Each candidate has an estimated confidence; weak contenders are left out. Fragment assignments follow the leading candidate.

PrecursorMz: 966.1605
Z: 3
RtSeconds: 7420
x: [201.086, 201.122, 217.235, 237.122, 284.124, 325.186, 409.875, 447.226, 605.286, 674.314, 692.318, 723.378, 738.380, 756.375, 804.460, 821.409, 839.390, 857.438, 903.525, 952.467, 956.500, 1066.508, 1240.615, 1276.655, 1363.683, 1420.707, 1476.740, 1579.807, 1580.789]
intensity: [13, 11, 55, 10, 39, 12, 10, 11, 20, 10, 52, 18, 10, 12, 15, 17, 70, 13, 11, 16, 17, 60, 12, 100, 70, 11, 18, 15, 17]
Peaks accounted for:
y4	447.226
y6	605.286
y7	692.318
y8	839.390
y9	952.467
y10	1066.508
y12	1276.655
y13	1363.683
y14	1476.740
b7	756.375
b8	857.438
b9	956.500
b13	1420.707
y7-H2O	674.314
b7-H2O	738.380
b12-NH3	1240.615
AE internal	201.086
VT internal	201.122
PIN internal	325.186
Rank 1: ENKGDLVTVAETYISPINLFSGTENGK
Match probability: 90%
Chemical formula: C127H202N32O45
Monoisotopic mass: 2895.4502 Da
Backbone bonds with an ion: 12 of 26
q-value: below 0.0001
Residues the ladder does not order: E1-V7, A10-Y13, P16-I17, G22-T23, E24-K27

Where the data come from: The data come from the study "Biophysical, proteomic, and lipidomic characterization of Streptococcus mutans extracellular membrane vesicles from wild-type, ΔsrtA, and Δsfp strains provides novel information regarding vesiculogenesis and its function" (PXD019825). Sample organism: Streptococcus mutans serotype C. Experimental condition: material: cytoplasmic membrane; medium: Terleckyj defined medium; genotype: sfp deletion. Protease used: trypsin. Measurements were performed with Q Exactive HF as the instrument.